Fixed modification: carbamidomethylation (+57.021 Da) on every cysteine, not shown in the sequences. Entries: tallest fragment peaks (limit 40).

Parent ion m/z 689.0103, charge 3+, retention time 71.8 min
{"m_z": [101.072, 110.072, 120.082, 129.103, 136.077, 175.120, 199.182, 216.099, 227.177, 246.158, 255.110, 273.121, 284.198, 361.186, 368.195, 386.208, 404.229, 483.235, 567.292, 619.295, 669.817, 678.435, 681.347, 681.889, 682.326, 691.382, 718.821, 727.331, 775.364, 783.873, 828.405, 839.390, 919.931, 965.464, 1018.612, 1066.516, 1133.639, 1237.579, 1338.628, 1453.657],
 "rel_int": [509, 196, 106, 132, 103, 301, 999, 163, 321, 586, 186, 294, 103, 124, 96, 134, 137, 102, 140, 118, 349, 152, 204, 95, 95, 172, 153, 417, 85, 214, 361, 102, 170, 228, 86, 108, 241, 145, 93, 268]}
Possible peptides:
1) ILGSQIN(+0.98)TGNTHFNYTQR (0.99)
Precursor error: +3.2 ppm
Bonds covered: 12 of 17
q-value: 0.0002
Protein: Aldehyde dehydrogenase (NAD(P)(+)) (ALD5, A0A1D8PGT5)
Species: Candida albicans
Order not fixed by the main ion series: S4-Q5, G9-N10, F13-N14, T16-Q17
Interpreted peaks: 175.120 (y1) | 404.229 (y3) | 567.292 (y4) | 828.405 (y6) | 965.464 (y7) | 483.235 (y7^2+) | 1066.516 (y8) | 1237.579 (y10) | 619.295 (y10^2+) | 1338.628 (y11) | 669.817 (y11^2+) | 1453.657 (y12) | 727.331 (y12^2+) | 783.873 (y13^2+) | 919.931 (y16^2+) | 227.177 (b2) | 284.198 (b3) | 718.821 (y12-NH3^2+) | 775.364 (y13-NH3^2+) | 839.390 (y14-NH3^2+) | 199.182 (a2) | 216.099 (int SQ) | 255.110 (int GSQ-H2O) | 273.121 (int GSQ) | 386.208 (int LGSQ) | 101.072 (imm. Q) | 110.072 (imm. H) | 120.082 (imm. F) | 136.077 (imm. Y)

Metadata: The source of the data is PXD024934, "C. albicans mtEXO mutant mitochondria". The sample was sourced from Candida albicans. The study examines how loss of the main mitochondrial RNA-degrading complex (mtEXO) changes the mitochondrial proteome of Candida albicans. Proteins from mitochondria isolated from mutant and control strains were compared by LC-MS/MS. Sample conditions: material: isolated mitochondria; extract: FASP trypsin digest. Digestion of the proteins employed trypsin. Mass spectrometer LTQ Orbitrap Elite, fragmentation HCD.